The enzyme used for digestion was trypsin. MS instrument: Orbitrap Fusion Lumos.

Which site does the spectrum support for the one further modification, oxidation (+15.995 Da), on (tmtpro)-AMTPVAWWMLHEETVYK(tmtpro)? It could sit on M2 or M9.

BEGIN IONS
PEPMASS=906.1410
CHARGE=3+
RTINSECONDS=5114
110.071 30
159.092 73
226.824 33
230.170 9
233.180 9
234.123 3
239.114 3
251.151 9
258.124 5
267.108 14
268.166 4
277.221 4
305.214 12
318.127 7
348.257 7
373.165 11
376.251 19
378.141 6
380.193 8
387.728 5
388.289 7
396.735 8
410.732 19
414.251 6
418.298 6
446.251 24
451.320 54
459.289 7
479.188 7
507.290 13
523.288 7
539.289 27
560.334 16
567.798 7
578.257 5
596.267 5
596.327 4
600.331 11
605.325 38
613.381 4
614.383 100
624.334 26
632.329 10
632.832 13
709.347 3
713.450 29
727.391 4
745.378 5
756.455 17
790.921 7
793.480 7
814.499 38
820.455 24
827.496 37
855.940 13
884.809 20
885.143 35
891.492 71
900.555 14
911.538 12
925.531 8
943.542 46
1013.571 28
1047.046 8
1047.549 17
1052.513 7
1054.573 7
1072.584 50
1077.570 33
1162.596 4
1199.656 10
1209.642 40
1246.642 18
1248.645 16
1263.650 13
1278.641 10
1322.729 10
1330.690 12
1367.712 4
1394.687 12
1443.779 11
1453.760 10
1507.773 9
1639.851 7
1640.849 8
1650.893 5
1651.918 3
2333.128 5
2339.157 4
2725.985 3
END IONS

The site is M2, that is, (tmtpro)-AM(ox)TPVAWWMLHEETVYK(tmtpro). A fit to b3 at 624.334, b6 at 891.492 and b7 at 1077.570 is obtained with M2 and not with M9.

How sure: 99%
Peak identities: 614.383 y2; 159.092 immonium W; 891.492 b6; 451.320 y1; 1072.584 y6; 943.542 y5; 1209.642 y7; 605.325 y7++; 814.499 y4; 827.496 b6-CH4SO; 885.143 parent-CH4SO+++ iso1; 1077.570 b7; 110.071 immonium H; 713.450 y3; 1013.571 b7-CH4SO; 624.334 b3; 820.455 b5; 884.809 parent-CH4SO+++; 376.251 b1; 756.455 b5-CH4SO; 1047.549 y14++ iso1; 560.334 b3-CH4SO; 267.108 int. HE; 1263.650 b8; 305.214 tag ion; 1394.687 b9; 1330.690 b9-CH4SO; 1443.779 b10-CH4SO; 373.165 int. WW; 1322.729 y8; 1453.760 y9; 1199.656 b8-CH4SO; 251.151 int. LH; 1507.773 b10; 1640.849 y10 iso1; 925.531 y5-H2O; 380.193 int. LHE; 1047.046 y14++; 1639.851 y10; 348.257 a1; 1054.573 y6-H2O; 318.127 int. WM; 459.289 b2-CH4SO; 523.288 b2; 258.124 int. AW; 727.391 y9++; 268.166 int. PVA; 239.114 int. HE-CO